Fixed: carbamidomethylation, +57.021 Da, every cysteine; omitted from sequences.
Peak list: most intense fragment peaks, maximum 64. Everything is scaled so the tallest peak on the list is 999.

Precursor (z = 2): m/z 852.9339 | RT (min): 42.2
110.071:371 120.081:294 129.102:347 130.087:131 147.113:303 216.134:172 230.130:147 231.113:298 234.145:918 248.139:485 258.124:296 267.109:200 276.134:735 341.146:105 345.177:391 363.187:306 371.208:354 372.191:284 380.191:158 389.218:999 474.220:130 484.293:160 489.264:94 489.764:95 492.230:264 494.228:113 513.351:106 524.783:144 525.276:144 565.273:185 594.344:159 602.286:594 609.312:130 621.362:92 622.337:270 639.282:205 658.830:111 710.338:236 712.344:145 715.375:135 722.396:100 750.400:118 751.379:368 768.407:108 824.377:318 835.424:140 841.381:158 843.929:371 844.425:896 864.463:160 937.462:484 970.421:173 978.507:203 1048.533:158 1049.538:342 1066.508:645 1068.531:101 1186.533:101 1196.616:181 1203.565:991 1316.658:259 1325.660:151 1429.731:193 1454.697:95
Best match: QFLIHELNAFEESK
P(correct): 99%
Mods: none | Formula: C78H117N19O24 | Theoretical neutral mass: 1703.8519 Da | Mass error: +0.8 ppm | Intensity explained: 86% | Cleavages seen: 11 of 13 | Observed mass: 1703.853 Da | Residues the ladder does not order: Q1-F2, A9-F10
Matched peaks: 389.218 [b3], 1203.565 [y10], 234.145 [y2], 844.425 [parent-17(2+)], 276.134 [b2], 1066.508 [y9], 602.286 [y10(2+)], 248.139 [a2], 937.462 [y8], 345.177 [y3-18], 110.071 [imm(H)], 843.929 [parent-18(2+)], 751.379 [b6-17], 371.208 [b3-18], 129.102 [y1-18], 1049.538 [b9-17], 824.377 [y7], 363.187 [y3], 147.113 [y1], 258.124 [b2-18], 120.081 [imm(F)], 372.191 [b3-17], 622.337 [b5-17], 492.230 [y4], 1316.658 [y11], 710.338 [y6], 978.507 [b8-17], 267.109 [int. HE], 1429.731 [y12], 1196.616 [b10-17], 216.134 [y2-18], 864.463 [b7-17], 484.293 [b4-18], 380.191 [int. IHE], 1325.660 [b11-17], 524.783 [b9-18(2+)], 525.276 [b9-17(2+)], 715.375 [y12(2+)], 130.087 [y1-17], 474.220 [y4-18], 750.400 [b6-18], 658.830 [y11(2+)], 768.407 [b6], 1186.533 [y10-17], 489.764 [b8-18(2+) iso1], 1454.697 [b12-17], 489.264 [b8-18(2+)]

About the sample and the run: Conditions of this sample: run type: standard. Frag. method: HCD. The sample consists of synthetic peptides.